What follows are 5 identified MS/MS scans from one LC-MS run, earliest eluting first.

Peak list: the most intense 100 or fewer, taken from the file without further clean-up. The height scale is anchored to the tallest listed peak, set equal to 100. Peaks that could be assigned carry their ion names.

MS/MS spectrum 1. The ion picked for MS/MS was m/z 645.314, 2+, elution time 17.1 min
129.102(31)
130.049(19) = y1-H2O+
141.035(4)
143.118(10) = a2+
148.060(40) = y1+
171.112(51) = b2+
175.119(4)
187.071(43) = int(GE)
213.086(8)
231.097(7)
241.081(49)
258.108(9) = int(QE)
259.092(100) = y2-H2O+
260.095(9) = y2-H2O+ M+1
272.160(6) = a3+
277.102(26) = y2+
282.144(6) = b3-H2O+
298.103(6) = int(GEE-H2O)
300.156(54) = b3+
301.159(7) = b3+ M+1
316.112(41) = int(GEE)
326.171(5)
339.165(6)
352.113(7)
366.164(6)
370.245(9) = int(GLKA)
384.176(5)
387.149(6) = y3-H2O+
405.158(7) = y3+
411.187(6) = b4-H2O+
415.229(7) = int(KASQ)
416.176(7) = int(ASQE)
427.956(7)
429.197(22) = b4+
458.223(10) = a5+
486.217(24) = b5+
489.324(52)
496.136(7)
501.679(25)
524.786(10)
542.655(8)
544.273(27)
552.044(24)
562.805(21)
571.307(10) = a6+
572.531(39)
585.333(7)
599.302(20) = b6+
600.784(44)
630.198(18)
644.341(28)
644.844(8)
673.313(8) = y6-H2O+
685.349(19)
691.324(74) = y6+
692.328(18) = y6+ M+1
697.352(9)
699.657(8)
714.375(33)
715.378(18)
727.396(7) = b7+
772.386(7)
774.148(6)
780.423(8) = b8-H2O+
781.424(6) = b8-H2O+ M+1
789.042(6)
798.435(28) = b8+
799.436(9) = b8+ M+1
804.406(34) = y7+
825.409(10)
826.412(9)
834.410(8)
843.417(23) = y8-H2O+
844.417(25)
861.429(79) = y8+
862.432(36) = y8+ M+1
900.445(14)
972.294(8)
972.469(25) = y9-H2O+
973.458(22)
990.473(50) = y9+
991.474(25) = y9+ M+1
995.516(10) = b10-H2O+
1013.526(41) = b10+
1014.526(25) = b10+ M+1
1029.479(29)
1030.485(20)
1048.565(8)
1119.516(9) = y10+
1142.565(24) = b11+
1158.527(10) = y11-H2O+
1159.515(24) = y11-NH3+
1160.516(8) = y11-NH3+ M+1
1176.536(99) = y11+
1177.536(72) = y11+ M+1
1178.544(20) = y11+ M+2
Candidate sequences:
* IGEEGLKASQEE | almost certain
Chemical formula: C53H88N14O23
Theoretical neutral mass: 1288.6147 Da
Backbone bonds with an ion: 11 of 11

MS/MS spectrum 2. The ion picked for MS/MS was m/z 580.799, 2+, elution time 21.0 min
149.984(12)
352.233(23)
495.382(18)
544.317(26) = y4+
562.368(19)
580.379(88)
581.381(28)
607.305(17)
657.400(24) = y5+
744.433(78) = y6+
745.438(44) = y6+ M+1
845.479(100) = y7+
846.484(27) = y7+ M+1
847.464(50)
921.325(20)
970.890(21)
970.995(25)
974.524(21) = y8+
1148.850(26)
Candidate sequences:
* DAETSIQQLR | almost certain
Chemical formula: C47H81N15O19
Theoretical neutral mass: 1159.5833 Da
Backbone bonds with an ion: 5 of 9

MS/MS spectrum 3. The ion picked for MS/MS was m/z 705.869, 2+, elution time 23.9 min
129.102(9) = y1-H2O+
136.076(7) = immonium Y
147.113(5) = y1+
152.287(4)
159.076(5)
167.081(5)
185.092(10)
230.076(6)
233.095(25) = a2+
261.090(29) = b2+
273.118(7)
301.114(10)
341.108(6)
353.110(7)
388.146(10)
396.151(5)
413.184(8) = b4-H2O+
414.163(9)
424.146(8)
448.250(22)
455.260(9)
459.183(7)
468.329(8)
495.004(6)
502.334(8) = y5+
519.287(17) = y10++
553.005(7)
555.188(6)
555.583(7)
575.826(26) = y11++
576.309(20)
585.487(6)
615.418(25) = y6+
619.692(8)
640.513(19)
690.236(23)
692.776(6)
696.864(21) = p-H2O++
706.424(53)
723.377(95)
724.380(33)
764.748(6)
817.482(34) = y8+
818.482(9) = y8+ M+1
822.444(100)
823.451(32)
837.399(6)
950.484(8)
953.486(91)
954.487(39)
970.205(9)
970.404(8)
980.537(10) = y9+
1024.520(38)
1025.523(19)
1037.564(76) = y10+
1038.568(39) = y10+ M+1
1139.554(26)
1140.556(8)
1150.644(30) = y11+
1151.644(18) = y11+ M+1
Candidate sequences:
* EMIGYSDLGGIKK | almost certain
Chemical formula: C62H103N15O20S
Theoretical neutral mass: 1409.7225 Da
Backbone bonds with an ion: 7 of 12
Likely interfering peptide: TGNDAMVFQSVSR (2+), giving b2+ 159.076, b3+ 273.118, b4+ 388.146, y4+ 448.250, b5+ 459.183, y5+ 576.309, y6+ 723.377, y7+ 822.444, y8+ 953.486, y9+ 1024.520, y10+ 1139.554

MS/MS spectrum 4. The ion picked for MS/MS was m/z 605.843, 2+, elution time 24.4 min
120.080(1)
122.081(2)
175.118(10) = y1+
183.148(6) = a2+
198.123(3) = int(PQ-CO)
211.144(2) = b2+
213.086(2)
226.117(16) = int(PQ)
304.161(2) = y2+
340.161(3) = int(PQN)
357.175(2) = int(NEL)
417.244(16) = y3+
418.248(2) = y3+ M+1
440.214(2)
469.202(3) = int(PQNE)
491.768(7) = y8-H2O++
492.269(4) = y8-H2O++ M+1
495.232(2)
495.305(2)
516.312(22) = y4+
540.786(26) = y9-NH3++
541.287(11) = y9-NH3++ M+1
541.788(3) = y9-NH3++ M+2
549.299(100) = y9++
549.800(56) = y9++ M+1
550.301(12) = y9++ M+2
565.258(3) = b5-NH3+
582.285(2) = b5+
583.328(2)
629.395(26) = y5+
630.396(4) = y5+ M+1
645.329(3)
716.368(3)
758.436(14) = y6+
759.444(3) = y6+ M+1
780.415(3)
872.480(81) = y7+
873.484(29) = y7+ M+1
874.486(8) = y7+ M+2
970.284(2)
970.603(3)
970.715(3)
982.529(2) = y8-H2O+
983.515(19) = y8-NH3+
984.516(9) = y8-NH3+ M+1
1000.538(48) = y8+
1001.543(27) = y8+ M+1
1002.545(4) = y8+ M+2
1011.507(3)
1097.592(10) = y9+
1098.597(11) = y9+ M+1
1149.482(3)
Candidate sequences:
* LPQNELVLER | almost certain
Chemical formula: C53H91N15O17
Theoretical neutral mass: 1209.6717 Da
Backbone bonds with an ion: 9 of 9

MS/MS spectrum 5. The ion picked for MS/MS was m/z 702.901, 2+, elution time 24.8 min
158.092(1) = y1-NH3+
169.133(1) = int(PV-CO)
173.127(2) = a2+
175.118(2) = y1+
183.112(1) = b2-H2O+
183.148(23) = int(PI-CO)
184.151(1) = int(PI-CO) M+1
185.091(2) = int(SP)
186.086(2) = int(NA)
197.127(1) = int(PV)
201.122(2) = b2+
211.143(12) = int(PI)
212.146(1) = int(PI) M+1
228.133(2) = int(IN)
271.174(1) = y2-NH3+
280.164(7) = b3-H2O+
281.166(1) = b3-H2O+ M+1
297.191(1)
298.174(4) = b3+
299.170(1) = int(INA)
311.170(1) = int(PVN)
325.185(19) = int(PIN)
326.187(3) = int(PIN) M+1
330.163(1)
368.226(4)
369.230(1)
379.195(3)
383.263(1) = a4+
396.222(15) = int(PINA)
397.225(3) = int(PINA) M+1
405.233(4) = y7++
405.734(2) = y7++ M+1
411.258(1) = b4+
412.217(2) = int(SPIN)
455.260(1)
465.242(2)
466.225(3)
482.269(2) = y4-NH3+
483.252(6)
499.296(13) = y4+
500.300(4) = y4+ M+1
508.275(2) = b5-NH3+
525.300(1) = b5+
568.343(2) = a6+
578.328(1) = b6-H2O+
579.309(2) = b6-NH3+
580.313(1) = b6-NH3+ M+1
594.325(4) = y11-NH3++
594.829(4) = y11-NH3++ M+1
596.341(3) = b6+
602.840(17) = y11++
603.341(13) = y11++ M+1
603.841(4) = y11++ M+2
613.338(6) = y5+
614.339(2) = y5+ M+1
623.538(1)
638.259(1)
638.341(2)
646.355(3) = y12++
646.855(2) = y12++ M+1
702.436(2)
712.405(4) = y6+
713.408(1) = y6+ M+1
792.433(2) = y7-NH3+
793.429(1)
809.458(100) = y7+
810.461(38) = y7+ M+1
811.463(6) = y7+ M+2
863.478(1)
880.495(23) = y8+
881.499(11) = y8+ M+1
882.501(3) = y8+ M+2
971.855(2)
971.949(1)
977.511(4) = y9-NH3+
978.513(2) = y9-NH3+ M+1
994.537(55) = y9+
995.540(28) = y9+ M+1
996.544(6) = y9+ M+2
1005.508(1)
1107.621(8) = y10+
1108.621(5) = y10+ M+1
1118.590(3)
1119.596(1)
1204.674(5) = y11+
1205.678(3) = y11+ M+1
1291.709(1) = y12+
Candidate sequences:
* ISPINAPVNPNLR | almost certain
Chemical formula: C62H105N19O18
Theoretical neutral mass: 1403.7885 Da
Backbone bonds with an ion: 10 of 12

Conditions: The sample derives from Spironucleus salmonicida. The sample: extract: native anti-HA co-immunoprecipitation eluate. Cleaved with trypsin. Instrument of acquisition: Orbitrap Fusion Lumos.